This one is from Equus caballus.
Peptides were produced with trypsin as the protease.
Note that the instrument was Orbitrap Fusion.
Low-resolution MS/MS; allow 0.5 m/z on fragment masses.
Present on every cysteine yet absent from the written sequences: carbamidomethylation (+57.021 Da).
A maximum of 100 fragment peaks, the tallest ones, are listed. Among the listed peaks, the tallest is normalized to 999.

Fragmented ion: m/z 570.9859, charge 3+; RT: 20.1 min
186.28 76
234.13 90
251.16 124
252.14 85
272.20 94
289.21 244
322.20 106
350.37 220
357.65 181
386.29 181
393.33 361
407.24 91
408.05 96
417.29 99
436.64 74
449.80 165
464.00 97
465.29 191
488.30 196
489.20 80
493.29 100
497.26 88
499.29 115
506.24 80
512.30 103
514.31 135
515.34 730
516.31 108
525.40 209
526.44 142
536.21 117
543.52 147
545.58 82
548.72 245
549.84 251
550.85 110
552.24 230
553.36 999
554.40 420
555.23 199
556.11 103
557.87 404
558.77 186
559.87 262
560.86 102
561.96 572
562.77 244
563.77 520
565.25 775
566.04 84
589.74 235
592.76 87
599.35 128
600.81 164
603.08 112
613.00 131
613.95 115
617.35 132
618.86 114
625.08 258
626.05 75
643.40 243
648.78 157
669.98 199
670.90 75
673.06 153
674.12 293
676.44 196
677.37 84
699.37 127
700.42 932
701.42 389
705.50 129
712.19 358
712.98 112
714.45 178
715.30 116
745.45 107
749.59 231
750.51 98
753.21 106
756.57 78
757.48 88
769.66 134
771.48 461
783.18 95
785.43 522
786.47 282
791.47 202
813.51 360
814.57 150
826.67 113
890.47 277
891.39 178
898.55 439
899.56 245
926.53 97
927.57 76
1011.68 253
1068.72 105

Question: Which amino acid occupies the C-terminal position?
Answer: Arginine, written R.

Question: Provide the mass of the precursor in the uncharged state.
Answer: Using (m/z − 1.00728) × 3, the mass is 1709.936 Da.

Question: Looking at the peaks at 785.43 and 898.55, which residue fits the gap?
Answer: They sit 113.12 apart, and that matches leucine or isoleucine (L/I) (residue mass 113.08).

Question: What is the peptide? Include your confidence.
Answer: RLCAAAAAILGKPENR (0.99)

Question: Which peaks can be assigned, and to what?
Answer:
* 251.16 = b4²⁺
* 272.20 = y2-NH3
* 289.21 = y2
* 322.20 = b6²⁺ or y5²⁺
* 393.33 = b8²⁺
* 449.80 = b9²⁺
* 464.00 = y8²⁺
* 497.26 = y4-H2O or b10-H2O²⁺
* 499.29 = y9²⁺
* 506.24 = b10²⁺
* 515.34 = y4
* 516.31 = y4+i
* 565.25 = prec-H2O³⁺
* 643.40 = y5 or b6
* 700.42 = y6
* 701.42 = y6+i
* 712.19 = b14²⁺
* 714.45 = b7
* 785.43 = b8
* 786.47 = b8+i
* 813.51 = y7
* 814.57 = y7+i
* 898.55 = b9
* 899.56 = b9+i
* 926.53 = y8
* 1011.68 = b10
* 1068.72 = y10 or b11

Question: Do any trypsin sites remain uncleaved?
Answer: 1, located after R1.